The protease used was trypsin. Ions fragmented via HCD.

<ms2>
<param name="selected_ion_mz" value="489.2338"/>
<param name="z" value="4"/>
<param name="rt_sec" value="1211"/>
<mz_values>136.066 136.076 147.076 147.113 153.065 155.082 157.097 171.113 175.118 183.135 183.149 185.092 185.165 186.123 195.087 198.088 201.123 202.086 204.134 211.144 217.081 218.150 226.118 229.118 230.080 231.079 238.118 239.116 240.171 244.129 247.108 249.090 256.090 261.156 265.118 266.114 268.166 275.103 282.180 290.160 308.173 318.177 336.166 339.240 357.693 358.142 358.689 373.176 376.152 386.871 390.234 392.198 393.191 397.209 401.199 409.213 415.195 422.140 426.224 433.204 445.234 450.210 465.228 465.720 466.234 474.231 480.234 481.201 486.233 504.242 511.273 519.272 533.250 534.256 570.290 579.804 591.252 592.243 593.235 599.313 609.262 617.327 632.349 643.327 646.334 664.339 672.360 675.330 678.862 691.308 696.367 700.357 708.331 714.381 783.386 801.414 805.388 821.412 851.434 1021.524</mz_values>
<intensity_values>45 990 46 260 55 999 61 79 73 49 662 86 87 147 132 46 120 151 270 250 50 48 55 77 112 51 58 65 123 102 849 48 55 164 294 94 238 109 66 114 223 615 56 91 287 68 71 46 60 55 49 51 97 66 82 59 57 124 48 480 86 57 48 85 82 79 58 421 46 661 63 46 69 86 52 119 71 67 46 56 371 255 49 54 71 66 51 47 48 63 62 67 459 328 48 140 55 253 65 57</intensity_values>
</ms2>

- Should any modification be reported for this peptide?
  Yes; oxidation on M3 and deamidation on N15.

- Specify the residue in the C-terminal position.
  K, lysine.

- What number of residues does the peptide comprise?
  19 residues long.

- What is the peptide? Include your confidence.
  EYM[Oxidation]TGPTHGIHPLAN[Deamidated]GGGK
Assignment confidence: very high

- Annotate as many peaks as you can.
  {"imm. Y": 136.08, "y1+": 147.11, "y2-H2O+": 186.12, "y2+": 204.13, "y3-NH3+": 244.13, "y3+": 261.16, "a2+": 265.12, "b2-H2O+": 275.10, "PLA internal": 282.18, "HGI internal": 308.17, "y4+": 318.18, "PTH internal": 336.17, "y8++": 357.69, "b3-CH4SO+": 376.15, "y12+++": 386.87, "GPTH internal": 393.19, "PLAN[Deamidated] internal": 397.21, "b3-H2O+": 422.14, "y9++": 426.22, "y5+": 433.20, "HGIH internal": 445.23, "y6+": 504.24, "y11++": 511.27, "y12++": 579.80, "y7+": 617.33, "PTHGIH internal": 643.33, "y14++": 678.86, "y8+": 714.38, "y9+": 851.43}

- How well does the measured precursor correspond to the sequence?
  Referenced to the computed m/z of 489.2335, the error is +0.5 ppm.